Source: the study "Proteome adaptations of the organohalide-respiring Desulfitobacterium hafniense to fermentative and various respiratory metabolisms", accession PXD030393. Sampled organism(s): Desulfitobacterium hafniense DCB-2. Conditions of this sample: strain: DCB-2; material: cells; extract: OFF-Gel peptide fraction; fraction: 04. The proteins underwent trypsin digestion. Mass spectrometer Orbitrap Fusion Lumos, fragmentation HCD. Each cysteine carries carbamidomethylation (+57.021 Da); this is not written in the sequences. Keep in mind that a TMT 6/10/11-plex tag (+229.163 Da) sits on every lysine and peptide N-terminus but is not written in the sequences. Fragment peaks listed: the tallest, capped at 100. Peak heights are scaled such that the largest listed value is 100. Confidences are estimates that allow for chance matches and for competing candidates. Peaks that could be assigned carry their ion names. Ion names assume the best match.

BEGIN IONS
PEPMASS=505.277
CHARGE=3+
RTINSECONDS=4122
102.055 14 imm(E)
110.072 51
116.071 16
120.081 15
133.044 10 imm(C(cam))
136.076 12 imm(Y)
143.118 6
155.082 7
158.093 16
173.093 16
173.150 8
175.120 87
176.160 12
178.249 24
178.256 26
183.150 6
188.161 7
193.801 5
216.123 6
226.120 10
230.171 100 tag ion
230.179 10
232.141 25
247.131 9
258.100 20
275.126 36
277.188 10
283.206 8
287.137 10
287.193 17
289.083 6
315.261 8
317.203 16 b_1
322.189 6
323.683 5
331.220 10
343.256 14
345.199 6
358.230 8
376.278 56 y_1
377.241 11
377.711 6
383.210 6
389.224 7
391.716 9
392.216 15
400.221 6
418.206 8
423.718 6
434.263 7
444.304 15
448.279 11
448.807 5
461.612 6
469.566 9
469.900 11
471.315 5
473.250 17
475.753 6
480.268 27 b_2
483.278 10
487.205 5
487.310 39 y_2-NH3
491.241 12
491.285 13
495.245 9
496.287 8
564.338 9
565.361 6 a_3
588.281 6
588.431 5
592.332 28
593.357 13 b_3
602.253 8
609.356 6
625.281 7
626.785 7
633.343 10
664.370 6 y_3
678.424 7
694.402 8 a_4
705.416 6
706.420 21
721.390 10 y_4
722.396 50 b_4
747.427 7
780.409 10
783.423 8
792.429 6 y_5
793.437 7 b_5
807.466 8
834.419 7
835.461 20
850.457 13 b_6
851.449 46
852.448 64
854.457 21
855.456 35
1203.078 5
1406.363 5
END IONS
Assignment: SYLEAGCQK 99%
Modified residues: only the fixed ones | Molecular formula: C60[13C]8H110N14[15N]2O20S | Calculated monoisotopic mass: 1512.8012 Da | Bond coverage: 7 of 8 | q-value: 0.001 | From protein: 5-carboxymethyl-2-hydroxymuconate Delta-isomerase (Dhaf_3056, B8G018) | Protein's organism: Desulfitobacterium hafniense | Neutral mass: 1512.809 Da | Stretches of unproven order: C7-Q8